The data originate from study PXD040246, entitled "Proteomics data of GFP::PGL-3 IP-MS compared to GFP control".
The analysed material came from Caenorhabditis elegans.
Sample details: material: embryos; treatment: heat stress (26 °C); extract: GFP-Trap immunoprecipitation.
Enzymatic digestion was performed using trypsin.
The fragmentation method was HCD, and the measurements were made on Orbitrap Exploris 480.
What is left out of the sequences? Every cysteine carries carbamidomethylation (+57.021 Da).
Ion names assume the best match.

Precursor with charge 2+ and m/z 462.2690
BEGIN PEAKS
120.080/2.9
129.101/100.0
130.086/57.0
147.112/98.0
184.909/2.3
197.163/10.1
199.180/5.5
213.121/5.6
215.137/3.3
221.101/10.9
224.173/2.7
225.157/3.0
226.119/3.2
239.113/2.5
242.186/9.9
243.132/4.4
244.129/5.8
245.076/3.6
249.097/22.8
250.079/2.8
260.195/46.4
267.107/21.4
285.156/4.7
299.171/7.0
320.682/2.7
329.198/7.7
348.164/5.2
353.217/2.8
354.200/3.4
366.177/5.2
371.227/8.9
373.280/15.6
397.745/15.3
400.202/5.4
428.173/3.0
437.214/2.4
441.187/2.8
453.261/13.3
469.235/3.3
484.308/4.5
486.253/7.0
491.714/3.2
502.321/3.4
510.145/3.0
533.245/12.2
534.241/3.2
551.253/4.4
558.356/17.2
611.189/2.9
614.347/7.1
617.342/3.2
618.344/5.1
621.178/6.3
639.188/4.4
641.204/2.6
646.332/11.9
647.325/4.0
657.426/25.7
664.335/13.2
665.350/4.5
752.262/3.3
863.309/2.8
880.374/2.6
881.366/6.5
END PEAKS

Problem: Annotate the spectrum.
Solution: y1 +K at 147.112, y2 +I at 260.195, y3 +L at 373.280, y5 +AN at 558.356, y6 +V at 657.426, y7++ +H at 397.745, b2 +EH at 267.107, b3 +V at 366.177, b4 +A at 437.214, b5 +N at 551.253, b6 +L at 664.335, y1-H2O at 129.101, y1-NH3 at 130.086, y2-H2O at 242.186, b2-H2O at 249.097, b3-H2O at 348.164, b5-H2O at 533.245, b6-H2O at 646.332, a2 at 239.113, precursor-H2O++ at 453.261, internal-VAN at 285.156, internal-ANL at 299.171

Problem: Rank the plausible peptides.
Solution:
#1 EHVANLIK | 0.99

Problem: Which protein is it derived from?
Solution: cysteine desulfurase (nfs-1, O61741), residues 62 to 69.

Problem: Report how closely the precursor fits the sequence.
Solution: The error is -0.2 ppm, given a calculated m/z of 462.2691.

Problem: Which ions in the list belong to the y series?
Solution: y1, y2, y3, y5, y6 and y7.

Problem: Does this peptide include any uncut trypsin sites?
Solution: It has none.